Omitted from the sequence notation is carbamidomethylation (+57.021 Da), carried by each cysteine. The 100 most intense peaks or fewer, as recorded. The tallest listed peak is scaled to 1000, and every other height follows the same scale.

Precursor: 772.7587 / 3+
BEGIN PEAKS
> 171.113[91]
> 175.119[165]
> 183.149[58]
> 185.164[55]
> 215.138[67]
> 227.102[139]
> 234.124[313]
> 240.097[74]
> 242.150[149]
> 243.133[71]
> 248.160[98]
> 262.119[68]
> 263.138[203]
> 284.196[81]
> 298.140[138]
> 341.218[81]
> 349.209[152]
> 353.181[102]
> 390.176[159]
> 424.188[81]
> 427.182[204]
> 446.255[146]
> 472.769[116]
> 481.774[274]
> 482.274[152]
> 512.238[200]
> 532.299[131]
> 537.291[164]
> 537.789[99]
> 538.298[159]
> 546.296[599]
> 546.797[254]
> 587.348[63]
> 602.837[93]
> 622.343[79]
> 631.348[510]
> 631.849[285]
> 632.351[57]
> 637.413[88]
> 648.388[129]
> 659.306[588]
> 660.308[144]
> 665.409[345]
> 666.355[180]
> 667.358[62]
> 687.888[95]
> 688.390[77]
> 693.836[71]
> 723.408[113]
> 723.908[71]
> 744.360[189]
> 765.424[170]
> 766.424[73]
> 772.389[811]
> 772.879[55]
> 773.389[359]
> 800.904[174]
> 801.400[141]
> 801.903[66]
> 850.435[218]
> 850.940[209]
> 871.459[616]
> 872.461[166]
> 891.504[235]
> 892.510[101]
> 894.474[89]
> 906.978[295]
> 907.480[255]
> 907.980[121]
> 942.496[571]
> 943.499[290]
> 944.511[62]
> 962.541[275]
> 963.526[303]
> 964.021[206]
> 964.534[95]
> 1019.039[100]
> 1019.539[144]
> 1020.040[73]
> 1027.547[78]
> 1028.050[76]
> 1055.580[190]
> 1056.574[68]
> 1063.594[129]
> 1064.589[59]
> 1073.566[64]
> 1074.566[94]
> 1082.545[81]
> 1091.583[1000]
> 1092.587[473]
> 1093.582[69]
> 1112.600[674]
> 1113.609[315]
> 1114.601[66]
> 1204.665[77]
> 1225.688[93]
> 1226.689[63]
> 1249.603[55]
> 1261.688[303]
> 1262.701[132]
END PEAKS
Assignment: QGLRPIPEAEIGLAVIFM[Dioxidation]TTK (0.90)
Modifications: dioxidation on M18
Matched intensity: 65%
Cleavages seen: 12 of 20
Protein match: Nibrin (NBN, O60934)
Protein positions: 300-320
Precursor neutral mass: 2315.254 Da
Residues whose order the peaks leave open: Q1-I6, P7-E8, V15-I16, T20-K21
Identified fragments:
internal GL 171.11
internal EI-28 215.14
internal PE 227.10
internal GLA 242.15
internal EI 243.13
y2 248.16
internal IGL 284.20
internal PEA 298.14
internal GLAV 341.22
y3 349.21
internal IFM[Dioxidation] 424.19
internal PEAE 427.18
b8^2+ 446.26
b9-18^2+ 472.77
b9^2+ 481.77
b9^2+ iso1 482.27
y4 512.24
b10-18^2+ 537.29
b10-18^2+ iso1 537.79
b10^2+ 546.30
b10^2+ iso1 546.80
b11^2+ 602.84
b12-18^2+ 622.34
b12^2+ 631.35
b12^2+ iso1 631.85
b12^2+ iso2 632.35
a6 637.41
b6-17 648.39
y5 659.31
y5 iso1 660.31
b6 665.41
b13^2+ 687.89
b13^2+ iso1 688.39
b14^2+ 723.41
b14^2+ iso1 723.91
y7 871.46
y7 iso1 872.46
b8 891.50
b8 iso1 892.51
y8 942.50
y8 iso1 943.50
b9 962.54
y9 1055.58
y9 iso1 1056.57
a10 1063.59
a10 iso1 1064.59
b10-18 1073.57
b10-17 1074.57
b10 1091.58
b10 iso1 1092.59
b10 iso2 1093.58
y10 1112.60
y10 iso1 1113.61
b11 1204.67
y11 1225.69
y11 iso1 1226.69
b12 1261.69
b12 iso1 1262.70

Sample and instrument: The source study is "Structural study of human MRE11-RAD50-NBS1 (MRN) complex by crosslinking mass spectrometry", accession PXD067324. The sample originates from Homo sapiens. Sample details: material: purified recombinant MRN complex with ATM and DNA; strain: Expi293F (expression host); treatment: BS3 crosslinking with 80 bp dsDNA, ATP and ATM; extract: in-gel trypsin digest. Proteolysis: trypsin. The spectra were recorded on Orbitrap Exploris 480. The peak lists were processed by MaxQuant, which moves fragments of known charge to their 1+ m/z.